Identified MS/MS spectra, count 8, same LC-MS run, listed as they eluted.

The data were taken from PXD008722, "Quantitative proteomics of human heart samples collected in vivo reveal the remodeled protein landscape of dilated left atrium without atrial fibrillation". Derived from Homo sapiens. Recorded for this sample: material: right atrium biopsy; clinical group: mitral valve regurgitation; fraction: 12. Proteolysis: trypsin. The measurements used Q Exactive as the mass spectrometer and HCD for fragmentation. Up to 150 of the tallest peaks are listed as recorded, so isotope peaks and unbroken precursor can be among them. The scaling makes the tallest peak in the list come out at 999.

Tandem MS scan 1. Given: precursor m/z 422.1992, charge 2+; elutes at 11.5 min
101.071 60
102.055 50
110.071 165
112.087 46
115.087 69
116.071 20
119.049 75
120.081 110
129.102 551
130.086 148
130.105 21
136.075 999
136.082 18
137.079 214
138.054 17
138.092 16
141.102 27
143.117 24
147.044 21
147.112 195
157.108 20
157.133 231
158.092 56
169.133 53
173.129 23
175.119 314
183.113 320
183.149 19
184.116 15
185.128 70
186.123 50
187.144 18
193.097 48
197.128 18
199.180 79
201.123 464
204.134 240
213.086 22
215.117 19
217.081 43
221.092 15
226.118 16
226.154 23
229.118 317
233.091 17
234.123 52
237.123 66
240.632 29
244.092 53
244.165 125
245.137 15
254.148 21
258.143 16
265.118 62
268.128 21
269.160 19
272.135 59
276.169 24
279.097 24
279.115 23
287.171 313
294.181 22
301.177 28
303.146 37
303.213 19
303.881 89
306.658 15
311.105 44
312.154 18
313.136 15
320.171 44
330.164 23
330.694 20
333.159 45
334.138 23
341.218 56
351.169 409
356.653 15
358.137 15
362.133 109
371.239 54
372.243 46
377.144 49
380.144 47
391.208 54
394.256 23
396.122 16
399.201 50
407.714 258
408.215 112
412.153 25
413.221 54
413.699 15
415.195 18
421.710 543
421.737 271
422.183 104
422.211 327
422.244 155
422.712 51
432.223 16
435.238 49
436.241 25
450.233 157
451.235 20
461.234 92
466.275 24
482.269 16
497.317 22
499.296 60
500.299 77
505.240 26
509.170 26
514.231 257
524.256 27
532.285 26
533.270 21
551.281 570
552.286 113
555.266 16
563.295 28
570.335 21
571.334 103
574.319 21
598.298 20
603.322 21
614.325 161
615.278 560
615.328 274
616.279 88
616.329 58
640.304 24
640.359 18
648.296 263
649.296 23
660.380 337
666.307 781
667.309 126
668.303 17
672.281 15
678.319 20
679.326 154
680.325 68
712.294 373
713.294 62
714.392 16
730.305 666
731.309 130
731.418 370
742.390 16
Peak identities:
147.112,y(1) +K
204.134,y(2) +G
351.169,y(3) +M(ox)
514.231,y(4) +Y
615.278,y(5) +T
730.305,y(6) +D
229.118,b(2) +LD
330.164,b(3) +T
129.102,y(1)-H2O
130.086,y(1)-NH3
186.123,y(2)-H2O
287.171,y(3)-CH4SO
333.159,y(3)-H2O
334.138,y(3)-NH3
450.233,y(4)-CH4SO
551.281,y(5)-CH4SO
666.307,y(6)-CH4SO
712.294,y(6)-H2O
356.653,y(6)-H2O(2+)
312.154,b(3)-H2O
201.123,a(2)
362.133,int. DTY-H2O
380.144,int. DTY
412.153,int. TYM(ox)
136.075,immonium Y
130.105,y(1)-H2O+i
137.079,immonium Y+i
451.235,y(4)-CH4SO+i
552.286,y(5)-CH4SO+i
616.279,y(5)+i
667.309,y(6)-CH4SO+i
713.294,y(6)-H2O+i
731.309,y(6)+i
Possible identities:
1) LDTYM(ox)GK - 99%
Probably co-isolated: LAYRPPK (2+), giving b(2) 185.128, y(2) 244.165, y(3) 341.218, y(4) 497.317, y(5) 660.380, y(6) 731.418

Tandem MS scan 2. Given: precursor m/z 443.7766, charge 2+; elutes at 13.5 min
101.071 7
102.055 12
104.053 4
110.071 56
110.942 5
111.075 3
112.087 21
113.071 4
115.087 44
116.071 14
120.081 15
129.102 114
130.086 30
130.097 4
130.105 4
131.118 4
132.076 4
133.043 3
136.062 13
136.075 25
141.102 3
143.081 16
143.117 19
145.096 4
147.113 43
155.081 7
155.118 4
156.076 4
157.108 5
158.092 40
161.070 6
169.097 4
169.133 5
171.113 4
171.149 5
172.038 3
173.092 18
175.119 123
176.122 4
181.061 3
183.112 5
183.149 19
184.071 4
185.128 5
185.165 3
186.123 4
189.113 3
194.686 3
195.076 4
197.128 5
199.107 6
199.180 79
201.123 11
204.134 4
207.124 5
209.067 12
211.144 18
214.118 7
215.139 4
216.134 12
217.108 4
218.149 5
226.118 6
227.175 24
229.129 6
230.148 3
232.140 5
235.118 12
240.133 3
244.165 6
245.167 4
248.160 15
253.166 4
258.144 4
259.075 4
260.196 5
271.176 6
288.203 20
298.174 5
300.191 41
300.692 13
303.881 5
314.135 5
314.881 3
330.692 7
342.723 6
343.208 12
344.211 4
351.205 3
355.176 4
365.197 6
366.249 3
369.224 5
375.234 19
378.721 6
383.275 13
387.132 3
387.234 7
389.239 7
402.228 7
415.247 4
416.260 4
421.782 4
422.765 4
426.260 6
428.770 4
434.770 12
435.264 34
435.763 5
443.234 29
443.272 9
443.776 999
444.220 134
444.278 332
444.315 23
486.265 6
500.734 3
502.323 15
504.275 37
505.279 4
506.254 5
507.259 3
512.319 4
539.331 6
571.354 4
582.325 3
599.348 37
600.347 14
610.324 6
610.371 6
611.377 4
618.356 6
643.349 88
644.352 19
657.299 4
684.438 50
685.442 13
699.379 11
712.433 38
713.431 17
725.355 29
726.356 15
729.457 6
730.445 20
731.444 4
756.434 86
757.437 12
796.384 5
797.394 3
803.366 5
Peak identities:
175.119,y(1) +R
288.203,y(2) +I
375.234,y(3) +S
504.275,y(4) +E
330.692,y(5)(2+) +R
387.234,y(6)(2+) +I
227.175,b(2) +II
383.275,b(3) +R
512.319,b(4) +E
599.348,b(5) +S
712.433,b(6) +I
157.108,y(1)-H2O
158.092,y(1)-NH3
271.176,y(2)-NH3
486.265,y(4)-H2O
643.349,y(5)-NH3
756.434,y(6)-NH3
378.721,y(6)-NH3(2+)
366.249,b(3)-NH3
582.325,b(5)-NH3
199.180,a(2)
571.354,a(5)
684.438,a(6)
434.770,p-H2O(2+)
435.264,p-NH3(2+)
443.776,p(2+)
183.112,int. SI-H2O
201.123,int. SI
102.055,immonium E
112.087,immonium R-NH3
176.122,y(1)+i
435.763,p-NH3(2+)+i
444.278,p(2+)+i
505.279,y(4)+i
600.347,b(5)+i
644.352,y(5)-NH3+i
685.442,a(6)+i
713.431,b(6)+i
757.437,y(6)-NH3+i
Possible identities:
1) IIRESIR - 90%

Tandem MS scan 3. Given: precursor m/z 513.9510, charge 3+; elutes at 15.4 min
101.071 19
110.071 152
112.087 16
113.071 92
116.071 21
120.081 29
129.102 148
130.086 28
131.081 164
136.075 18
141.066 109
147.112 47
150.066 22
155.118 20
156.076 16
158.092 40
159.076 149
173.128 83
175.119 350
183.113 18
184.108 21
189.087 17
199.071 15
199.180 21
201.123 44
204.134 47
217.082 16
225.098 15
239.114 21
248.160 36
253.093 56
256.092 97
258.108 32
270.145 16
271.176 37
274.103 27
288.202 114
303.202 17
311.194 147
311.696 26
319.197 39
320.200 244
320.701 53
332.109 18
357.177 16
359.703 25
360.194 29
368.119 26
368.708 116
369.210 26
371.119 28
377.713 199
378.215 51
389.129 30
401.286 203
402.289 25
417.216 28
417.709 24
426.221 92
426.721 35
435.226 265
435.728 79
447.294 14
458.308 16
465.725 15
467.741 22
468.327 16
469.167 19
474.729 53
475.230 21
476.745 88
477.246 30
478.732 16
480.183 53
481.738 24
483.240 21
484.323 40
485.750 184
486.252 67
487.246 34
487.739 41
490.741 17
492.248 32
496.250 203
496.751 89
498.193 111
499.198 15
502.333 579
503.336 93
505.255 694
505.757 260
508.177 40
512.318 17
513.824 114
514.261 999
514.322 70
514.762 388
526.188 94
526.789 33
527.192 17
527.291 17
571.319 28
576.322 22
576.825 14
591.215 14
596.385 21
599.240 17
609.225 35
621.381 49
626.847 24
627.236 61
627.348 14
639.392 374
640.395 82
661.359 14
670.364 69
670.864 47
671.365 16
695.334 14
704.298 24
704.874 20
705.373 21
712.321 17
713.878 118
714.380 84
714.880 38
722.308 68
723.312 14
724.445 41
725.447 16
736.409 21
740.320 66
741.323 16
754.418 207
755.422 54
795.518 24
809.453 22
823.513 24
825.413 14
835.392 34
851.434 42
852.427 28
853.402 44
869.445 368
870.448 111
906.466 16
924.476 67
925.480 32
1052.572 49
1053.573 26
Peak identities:
147.112,y(1) +K
248.160,y(2) +T
319.197,y(3) +A
447.294,y(4) +K
809.453,y(7) +TNF
924.476,y(8) +D
1052.572,y(9) +K
526.789,y(9)(2+)
576.322,y(10)(2+) +V
626.847,y(11)(2+) +T
670.364,y(12)(2+) +S
713.878,y(13)(2+) +S
201.123,b(2) +LS
129.102,y(1)-H2O
130.086,y(1)-NH3
116.071,y(2)-NH3(2+)
906.466,y(8)-H2O
661.359,y(12)-H2O(2+)
704.874,y(13)-H2O(2+)
705.373,y(13)-NH3(2+)
183.113,b(2)-H2O
270.145,b(3)-H2O
173.128,a(2)
120.081,immonium F
527.291,y(9)(2+)+i
576.825,y(10)(2+)+i
627.348,y(11)(2+)+i
670.864,y(12)(2+)+i
671.365,y(12)(2+)+2i
714.380,y(13)(2+)+i
714.880,y(13)(2+)+2i
925.480,y(8)+i
1053.573,y(9)+i
Possible identities:
1) LSSTVKDTNFKATK - 90%

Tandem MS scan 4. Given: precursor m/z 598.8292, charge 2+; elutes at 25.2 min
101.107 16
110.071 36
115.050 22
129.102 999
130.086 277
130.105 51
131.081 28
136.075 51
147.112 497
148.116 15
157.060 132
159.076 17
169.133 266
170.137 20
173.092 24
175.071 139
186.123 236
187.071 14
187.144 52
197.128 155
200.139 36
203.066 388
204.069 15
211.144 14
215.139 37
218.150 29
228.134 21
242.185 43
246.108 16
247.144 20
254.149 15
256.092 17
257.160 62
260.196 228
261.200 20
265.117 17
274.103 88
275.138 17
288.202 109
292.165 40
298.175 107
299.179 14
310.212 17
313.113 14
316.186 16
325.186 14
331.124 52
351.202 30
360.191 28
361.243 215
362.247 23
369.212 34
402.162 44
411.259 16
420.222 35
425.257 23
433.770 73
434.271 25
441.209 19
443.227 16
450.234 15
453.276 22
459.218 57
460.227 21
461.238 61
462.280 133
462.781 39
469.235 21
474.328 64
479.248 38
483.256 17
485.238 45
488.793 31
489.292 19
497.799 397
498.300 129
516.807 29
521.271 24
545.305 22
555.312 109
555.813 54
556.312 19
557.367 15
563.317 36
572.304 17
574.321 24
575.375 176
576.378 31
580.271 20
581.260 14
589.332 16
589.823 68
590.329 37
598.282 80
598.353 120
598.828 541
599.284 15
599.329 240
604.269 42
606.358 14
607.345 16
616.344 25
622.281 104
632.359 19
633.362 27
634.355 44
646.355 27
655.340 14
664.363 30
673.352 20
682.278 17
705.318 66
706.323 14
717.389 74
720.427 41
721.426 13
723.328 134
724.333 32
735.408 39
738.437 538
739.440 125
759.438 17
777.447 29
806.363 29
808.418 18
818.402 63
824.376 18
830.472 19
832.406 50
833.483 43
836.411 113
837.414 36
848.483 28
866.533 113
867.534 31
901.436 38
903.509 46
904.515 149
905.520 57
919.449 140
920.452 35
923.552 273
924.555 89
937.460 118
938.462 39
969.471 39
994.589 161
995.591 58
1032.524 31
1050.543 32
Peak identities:
147.112,y(1) +K
260.196,y(2) +L
361.243,y(3) +T
474.328,y(4) +I
575.375,y(5) +T
738.437,y(6) +Y
866.533,y(7) +K
433.770,y(7)(2+)
923.552,y(8) +G
462.280,y(8)(2+)
994.589,y(9) +A
497.799,y(9)(2+)
555.312,y(10)(2+) +D
203.066,b(2) +SD
274.103,b(3) +A
331.124,b(4) +G
459.218,b(5) +K
622.281,b(6) +Y
723.328,b(7) +T
836.411,b(8) +I
937.460,b(9) +T
469.235,b(9)(2+)
1050.543,b(10) +L
129.102,y(1)-H2O
130.086,y(1)-NH3
242.185,y(2)-H2O
557.367,y(5)-H2O
720.427,y(6)-H2O
425.257,y(7)-NH3(2+)
453.276,y(8)-H2O(2+)
488.793,y(9)-H2O(2+)
256.092,b(3)-H2O
313.113,b(4)-H2O
441.209,b(5)-H2O
604.269,b(6)-H2O
705.318,b(7)-H2O
818.402,b(8)-H2O
919.449,b(9)-H2O
460.227,b(9)-H2O(2+)
1032.524,b(10)-H2O
175.071,a(2)
246.108,a(3)
808.418,a(8)
589.823,p-H2O(2+)
598.828,p(2+)
159.076,int. DA-CO
186.123,int. GK
187.071,int. DA
187.144,int. TI-CO
197.128,int. TI-H2O
215.139,int. TI
257.160,int. AGK
265.117,int. YT
292.165,int. KY
298.175,int. TIT-H2O
316.186,int. TIT
420.222,int. AGKY
450.234,int. GKYT
479.248,int. YTIT
101.107,immonium K
136.075,immonium Y
130.105,y(1)-H2O+i
148.116,y(1)+i
204.069,b(2)+i
261.200,y(2)+i
299.179,int. TIT-H2O+i
362.247,y(3)+i
434.271,y(7)(2+)+i
462.781,y(8)(2+)+i
489.292,y(9)-H2O(2+)+i
498.300,y(9)(2+)+i
555.813,y(10)(2+)+i
556.312,y(10)(2+)+2i
576.378,y(5)+i
590.329,p-H2O(2+)+i
599.329,p(2+)+i
706.323,b(7)-H2O+i
721.426,y(6)-H2O+i
724.333,b(7)+i
739.440,y(6)+i
837.414,b(8)+i
867.534,y(7)+i
920.452,b(9)-H2O+i
924.555,y(8)+i
938.462,b(9)+i
995.591,y(9)+i
Possible identities:
1) SDAGKYTITLK - 99%

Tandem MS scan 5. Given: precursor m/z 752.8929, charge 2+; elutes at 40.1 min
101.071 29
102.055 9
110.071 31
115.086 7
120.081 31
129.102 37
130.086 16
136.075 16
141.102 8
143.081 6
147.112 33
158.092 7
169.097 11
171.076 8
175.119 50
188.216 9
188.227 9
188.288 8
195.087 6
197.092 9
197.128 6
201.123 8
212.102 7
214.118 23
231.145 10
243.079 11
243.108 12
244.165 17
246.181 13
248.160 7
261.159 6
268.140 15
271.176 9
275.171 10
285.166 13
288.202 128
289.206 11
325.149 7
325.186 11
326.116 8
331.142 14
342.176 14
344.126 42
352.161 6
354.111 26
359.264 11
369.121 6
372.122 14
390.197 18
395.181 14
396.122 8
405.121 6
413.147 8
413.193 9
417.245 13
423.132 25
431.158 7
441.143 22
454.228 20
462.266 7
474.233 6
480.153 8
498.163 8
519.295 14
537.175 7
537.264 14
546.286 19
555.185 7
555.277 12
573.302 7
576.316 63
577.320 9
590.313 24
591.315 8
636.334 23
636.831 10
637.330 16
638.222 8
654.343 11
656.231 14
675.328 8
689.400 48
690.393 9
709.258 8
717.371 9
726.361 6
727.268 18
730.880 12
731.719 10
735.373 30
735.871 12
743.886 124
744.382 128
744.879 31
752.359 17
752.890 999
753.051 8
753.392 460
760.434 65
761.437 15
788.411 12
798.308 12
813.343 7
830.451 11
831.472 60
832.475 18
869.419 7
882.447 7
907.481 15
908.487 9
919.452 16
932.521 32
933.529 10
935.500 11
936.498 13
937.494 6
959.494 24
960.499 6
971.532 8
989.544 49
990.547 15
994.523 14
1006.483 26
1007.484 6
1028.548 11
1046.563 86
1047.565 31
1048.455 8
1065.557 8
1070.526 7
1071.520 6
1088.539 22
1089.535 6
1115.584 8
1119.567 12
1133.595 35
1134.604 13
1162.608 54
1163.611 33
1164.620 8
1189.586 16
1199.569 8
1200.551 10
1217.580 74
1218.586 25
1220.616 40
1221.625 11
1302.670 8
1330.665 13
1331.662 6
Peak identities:
175.119,y(1) +R
288.202,y(2) +I
417.245,y(3) +E
546.286,y(4) +E
675.328,y(5) +E
788.411,y(6) +I
919.452,y(7) +M
1006.483,y(8) +S
1119.567,y(9) +L
1220.616,y(10) +T
285.166,b(2) +QR
717.371,b(6)
830.451,b(7) +I
959.494,b(8) +E
1088.539,b(9) +E
1217.580,b(10) +E
1330.665,b(11) +I
158.092,y(1)-NH3
271.176,y(2)-NH3
268.140,b(2)-NH3
1070.526,b(9)-H2O
1199.569,b(10)-H2O
1200.551,b(10)-NH3
101.071,a(1)
1189.586,a(10)
1302.670,a(11)
743.886,p-H2O(2+)
744.382,p-NH3(2+)
752.890,p(2+)
102.055,immonium E
289.206,y(2)+i
744.879,p-NH3(2+)+i
753.392,p(2+)+i
960.499,b(8)+i
1007.484,y(8)+i
1089.535,b(9)+i
1218.586,b(10)+i
1221.625,y(10)+i
1331.662,b(11)+i
Possible identities:
1) QRTLSMIEEEIR - 99%

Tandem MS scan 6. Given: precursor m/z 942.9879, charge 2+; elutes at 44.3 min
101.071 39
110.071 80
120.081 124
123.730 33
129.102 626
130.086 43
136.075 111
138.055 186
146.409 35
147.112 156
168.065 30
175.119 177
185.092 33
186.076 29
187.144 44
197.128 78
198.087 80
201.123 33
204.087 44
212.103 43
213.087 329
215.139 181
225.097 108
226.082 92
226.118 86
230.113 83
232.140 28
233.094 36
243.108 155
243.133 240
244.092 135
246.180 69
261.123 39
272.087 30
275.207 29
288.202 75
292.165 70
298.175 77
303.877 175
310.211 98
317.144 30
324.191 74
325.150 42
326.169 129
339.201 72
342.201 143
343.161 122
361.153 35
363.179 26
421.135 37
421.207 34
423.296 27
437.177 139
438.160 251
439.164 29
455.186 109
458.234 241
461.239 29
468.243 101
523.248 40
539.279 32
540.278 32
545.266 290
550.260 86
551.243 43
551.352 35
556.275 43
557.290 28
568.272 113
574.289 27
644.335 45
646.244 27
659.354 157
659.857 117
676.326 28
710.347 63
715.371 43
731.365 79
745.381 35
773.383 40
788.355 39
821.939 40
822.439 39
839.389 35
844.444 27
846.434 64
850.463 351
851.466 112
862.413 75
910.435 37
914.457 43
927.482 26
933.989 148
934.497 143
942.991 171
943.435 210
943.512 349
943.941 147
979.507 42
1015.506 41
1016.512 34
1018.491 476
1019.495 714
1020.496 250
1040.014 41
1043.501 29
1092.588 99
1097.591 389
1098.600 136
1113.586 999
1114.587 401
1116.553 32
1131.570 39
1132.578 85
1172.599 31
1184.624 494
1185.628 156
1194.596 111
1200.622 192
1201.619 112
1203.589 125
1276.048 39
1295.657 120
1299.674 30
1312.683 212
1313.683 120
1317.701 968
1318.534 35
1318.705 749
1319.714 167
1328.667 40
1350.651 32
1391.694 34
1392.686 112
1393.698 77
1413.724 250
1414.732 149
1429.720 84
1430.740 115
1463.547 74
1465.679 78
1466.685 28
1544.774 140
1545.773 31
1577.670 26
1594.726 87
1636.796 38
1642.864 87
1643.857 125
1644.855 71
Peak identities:
147.112,y(1) +K
275.207,y(2) +K
551.352,y(4) +YL
850.463,y(7) +PSD
979.507,y(8) +E
1092.588,y(9) +L
1317.701,y(11) +PQ
659.354,y(11)(2+)
1642.864,y(14) +PDI
821.939,y(14)(2+)
243.108,b(2) +QN
455.186,b(4) +PD
568.272,b(5) +I
129.102,y(1)-H2O
130.086,y(1)-NH3
225.097,b(2)-H2O
226.082,b(2)-NH3
437.177,b(4)-H2O
438.160,b(4)-NH3
550.260,b(5)-H2O
551.243,b(5)-NH3
101.071,a(1)
540.278,a(5)
933.989,p-H2O(2+)
942.991,p(2+)
326.169,int. PDI
339.201,int. IPQ
468.243,int. PQLE
136.075,immonium Y
439.164,b(4)-NH3+i
659.857,y(11)(2+)+i
822.439,y(14)(2+)+i
851.466,y(7)+i
934.497,p-H2O(2+)+i
1318.705,y(11)+i
1319.714,y(11)+2i
1643.857,y(14)+i
1644.855,y(14)+2i
Possible identities:
1) QNPDIPQLEPSDYLKK - 99%

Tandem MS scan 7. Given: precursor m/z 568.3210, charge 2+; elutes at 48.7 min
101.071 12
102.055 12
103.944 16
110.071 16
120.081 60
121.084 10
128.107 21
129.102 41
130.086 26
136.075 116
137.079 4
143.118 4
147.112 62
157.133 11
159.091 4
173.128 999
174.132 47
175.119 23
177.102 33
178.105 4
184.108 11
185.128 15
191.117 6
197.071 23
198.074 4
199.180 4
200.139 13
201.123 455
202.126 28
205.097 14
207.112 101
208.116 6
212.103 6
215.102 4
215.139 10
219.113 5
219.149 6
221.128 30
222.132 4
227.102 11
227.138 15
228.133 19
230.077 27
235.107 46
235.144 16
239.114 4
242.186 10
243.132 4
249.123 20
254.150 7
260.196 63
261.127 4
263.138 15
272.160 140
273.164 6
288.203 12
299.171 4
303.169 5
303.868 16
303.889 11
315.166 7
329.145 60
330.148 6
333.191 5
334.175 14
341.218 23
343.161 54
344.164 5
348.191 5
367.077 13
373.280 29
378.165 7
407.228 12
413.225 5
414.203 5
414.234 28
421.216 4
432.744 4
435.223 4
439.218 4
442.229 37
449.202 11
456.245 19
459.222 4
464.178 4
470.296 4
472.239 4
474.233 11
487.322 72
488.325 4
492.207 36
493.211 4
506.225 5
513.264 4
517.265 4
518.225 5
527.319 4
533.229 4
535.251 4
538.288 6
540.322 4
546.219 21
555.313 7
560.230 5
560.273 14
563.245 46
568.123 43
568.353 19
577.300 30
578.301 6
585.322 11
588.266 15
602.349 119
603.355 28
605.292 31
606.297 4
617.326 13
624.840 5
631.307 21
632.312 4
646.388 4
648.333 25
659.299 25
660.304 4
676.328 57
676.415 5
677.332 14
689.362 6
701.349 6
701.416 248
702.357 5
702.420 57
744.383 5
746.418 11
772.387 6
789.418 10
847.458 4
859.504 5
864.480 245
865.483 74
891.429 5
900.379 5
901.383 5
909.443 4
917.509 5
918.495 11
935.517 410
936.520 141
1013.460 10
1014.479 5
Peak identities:
147.112,y(1) +K
260.196,y(2) +L
373.280,y(3) +I
487.322,y(4) +N
602.349,y(5) +D
701.416,y(6) +V
864.480,y(7) +Y
432.744,y(7)(2+)
935.517,y(8) +A
201.123,b(2) +SL
272.160,b(3) +A
435.223,b(4) +Y
129.102,y(1)-H2O
130.086,y(1)-NH3
242.186,y(2)-H2O
470.296,y(4)-NH3
585.322,y(5)-NH3
847.458,y(7)-NH3
917.509,y(8)-H2O
918.495,y(8)-NH3
254.150,b(3)-H2O
631.307,b(6)-H2O
173.128,a(2)
407.228,a(4)
157.133,int. LA-CO
185.128,int. LA
200.139,int. NI-CO
207.112,int. AY-CO
215.102,int. VD
228.133,int. NI
230.077,int. DN
235.107,int. AY
235.144,int. YV-CO
263.138,int. YV
329.145,int. VDN
334.175,int. AYV
341.218,int. NIL
343.161,int. DNI
348.191,int. LAY
378.165,int. YVD
442.229,int. VDNI
449.202,int. AYVD
456.245,int. DNIL
492.207,int. YVDN
136.075,immonium Y
137.079,immonium Y+i
174.132,a(2)+i
202.126,b(2)+i
208.116,int. AY-CO+i
273.164,b(3)+i
330.148,int. VDN+i
344.164,int. DNI+i
488.325,y(4)+i
493.211,int. YVDN+i
603.355,y(5)+i
632.312,b(6)-H2O+i
702.420,y(6)+i
865.483,y(7)+i
936.520,y(8)+i
Possible identities:
1) SLAYVDNILK - 99%

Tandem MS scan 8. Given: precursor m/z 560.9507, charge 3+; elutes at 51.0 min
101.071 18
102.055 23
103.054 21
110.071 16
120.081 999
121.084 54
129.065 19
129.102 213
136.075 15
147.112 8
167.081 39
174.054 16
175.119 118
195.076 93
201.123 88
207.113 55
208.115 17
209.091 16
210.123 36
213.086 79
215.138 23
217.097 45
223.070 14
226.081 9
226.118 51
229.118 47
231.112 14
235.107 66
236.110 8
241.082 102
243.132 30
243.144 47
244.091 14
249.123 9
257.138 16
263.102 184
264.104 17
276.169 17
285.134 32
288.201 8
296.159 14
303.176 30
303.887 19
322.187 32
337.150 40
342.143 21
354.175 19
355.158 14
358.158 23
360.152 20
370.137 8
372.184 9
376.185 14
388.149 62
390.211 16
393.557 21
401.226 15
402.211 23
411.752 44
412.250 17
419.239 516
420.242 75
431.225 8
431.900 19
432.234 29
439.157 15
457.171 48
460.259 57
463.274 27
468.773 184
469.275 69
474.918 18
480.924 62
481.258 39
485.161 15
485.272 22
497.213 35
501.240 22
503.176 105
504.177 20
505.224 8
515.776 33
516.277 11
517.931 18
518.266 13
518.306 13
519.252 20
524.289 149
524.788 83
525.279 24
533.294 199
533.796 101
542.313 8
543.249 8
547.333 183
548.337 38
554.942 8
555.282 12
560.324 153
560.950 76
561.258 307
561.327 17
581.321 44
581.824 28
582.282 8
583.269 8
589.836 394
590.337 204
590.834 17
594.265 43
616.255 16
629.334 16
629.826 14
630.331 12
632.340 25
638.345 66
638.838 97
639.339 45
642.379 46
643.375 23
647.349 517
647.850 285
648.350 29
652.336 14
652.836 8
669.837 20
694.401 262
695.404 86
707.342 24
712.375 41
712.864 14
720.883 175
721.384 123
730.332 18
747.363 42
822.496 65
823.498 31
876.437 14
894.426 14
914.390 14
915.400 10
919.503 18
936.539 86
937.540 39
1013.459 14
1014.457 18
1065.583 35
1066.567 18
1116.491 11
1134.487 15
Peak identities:
175.119,y(1) +R
322.187,y(2) +F
419.239,y(3) +P
210.123,y(3)(2+)
547.333,y(4) +K
694.401,y(5) +F
822.496,y(6) +K
411.752,y(6)(2+)
936.539,y(7) +N
468.773,y(7)(2+)
1065.583,y(8) +E
533.294,y(8)(2+)
589.836,y(9)(2+) +L
647.349,y(10)(2+) +D
431.900,y(10)(3+)
720.883,y(11)(2+) +F
480.924,y(11)(3+)
241.082,b(2) +(pyro)-QE
388.149,b(3) +F
503.176,b(4) +D
616.255,b(5) +L
401.226,y(3)-H2O
402.211,y(3)-NH3
460.259,y(7)-NH3(2+)
524.289,y(8)-H2O(2+)
581.321,y(9)-NH3(2+)
638.345,y(10)-H2O(2+)
638.838,y(10)-NH3(2+)
712.375,y(11)-NH3(2+)
223.070,b(2)-H2O
370.137,b(3)-H2O
485.161,b(4)-H2O
1116.491,b(9)-H2O
213.086,a(2)
360.152,a(3)
554.942,p-H2O(3+)
560.950,p(3+)
201.123,int. DL-CO
215.138,int. LE-CO
226.081,int. EN-H2O
229.118,int. DL
235.107,int. FD-CO
243.132,int. LE
243.144,int. NK
244.091,int. EN
263.102,int. FD
276.169,int. KF
354.175,int. ENK-H2O
358.158,int. DLE
372.184,int. ENK
376.185,int. FDL
390.211,int. NKF
485.272,int. LENK
505.224,int. EFDL
518.306,int. NKFK
519.252,int. ENKF
101.071,immonium Q
102.055,immonium E
120.081,immonium F
121.084,immonium F+i
236.110,int. FD-CO+i
264.104,int. FD+i
412.250,y(6)(2+)+i
420.242,y(3)+i
432.234,y(10)(3+)+i
469.275,y(7)(2+)+i
481.258,y(11)(3+)+i
504.177,b(4)+i
524.788,y(8)-H2O(2+)+i
533.796,y(8)(2+)+i
548.337,y(4)+i
581.824,y(9)-NH3(2+)+i
590.337,y(9)(2+)+i
590.834,y(9)(2+)+2i
639.339,y(10)-NH3(2+)+i
647.850,y(10)(2+)+i
648.350,y(10)(2+)+2i
695.404,y(5)+i
721.384,y(11)(2+)+i
823.498,y(6)+i
937.540,y(7)+i
Possible identities:
1) (pyro)-QEFDLENKFKPFR - 99%